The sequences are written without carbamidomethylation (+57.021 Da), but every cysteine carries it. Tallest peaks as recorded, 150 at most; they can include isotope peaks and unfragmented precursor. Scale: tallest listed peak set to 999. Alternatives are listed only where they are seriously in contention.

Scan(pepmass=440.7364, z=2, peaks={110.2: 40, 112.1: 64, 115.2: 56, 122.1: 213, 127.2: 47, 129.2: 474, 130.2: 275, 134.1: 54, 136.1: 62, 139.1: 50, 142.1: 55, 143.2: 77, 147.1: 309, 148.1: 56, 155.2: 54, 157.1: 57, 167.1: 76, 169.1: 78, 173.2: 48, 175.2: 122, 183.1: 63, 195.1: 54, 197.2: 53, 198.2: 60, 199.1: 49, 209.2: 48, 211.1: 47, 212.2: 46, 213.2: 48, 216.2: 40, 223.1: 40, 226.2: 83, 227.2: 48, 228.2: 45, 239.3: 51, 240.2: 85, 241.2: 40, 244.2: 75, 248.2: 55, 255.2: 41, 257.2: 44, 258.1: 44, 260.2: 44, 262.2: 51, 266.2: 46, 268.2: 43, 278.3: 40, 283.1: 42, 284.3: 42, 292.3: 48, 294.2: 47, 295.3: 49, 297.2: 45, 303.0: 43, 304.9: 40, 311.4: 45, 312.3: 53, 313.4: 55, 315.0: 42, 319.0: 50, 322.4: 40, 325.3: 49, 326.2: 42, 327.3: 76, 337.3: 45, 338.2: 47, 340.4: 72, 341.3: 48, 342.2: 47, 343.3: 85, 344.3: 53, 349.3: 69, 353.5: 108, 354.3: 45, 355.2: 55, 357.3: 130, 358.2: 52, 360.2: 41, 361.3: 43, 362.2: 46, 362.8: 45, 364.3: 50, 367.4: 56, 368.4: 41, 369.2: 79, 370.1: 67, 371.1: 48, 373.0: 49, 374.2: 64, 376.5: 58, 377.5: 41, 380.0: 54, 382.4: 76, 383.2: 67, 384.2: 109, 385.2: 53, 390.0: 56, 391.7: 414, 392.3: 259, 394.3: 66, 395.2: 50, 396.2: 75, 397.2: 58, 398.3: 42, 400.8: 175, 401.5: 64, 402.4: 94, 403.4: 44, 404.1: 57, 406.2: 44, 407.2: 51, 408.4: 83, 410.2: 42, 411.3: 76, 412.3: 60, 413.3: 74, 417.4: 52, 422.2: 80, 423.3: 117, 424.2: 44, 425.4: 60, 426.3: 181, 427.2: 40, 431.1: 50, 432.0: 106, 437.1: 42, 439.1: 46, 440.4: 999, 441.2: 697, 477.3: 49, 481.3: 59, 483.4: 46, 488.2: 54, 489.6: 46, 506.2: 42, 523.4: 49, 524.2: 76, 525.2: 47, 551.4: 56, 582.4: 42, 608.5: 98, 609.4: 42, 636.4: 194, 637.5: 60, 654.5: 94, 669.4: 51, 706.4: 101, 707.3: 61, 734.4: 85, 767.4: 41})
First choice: RLSLS[Phospho]PK
Estimated confidence: less likely
Lower-ranked matches: LRSLS[Phospho]PK (less likely); RSLLS[Phospho]PK (less likely)
Measured neutral mass: 879.458 Da
Peak annotations under the best match: 129.2 a1; 147.1 y1; 244.2 y2; 357.3 b3; 391.7 prec-H3PO4^2; 426.3 y4-H3PO4; 427.2 y4-H3PO4 M+1; 524.2 y4; 636.4 b6-H3PO4; 706.4 y6-H2O or a6; 734.4 b6

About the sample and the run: Source species: Homo sapiens. Experimental condition: material: formalin-fixed paraffin-embedded brain tissue; clinical group: normal brain. The peptides were measured on Orbitrap Fusion Lumos. Fragments were measured at unit resolution, so match them within 0.5 m/z.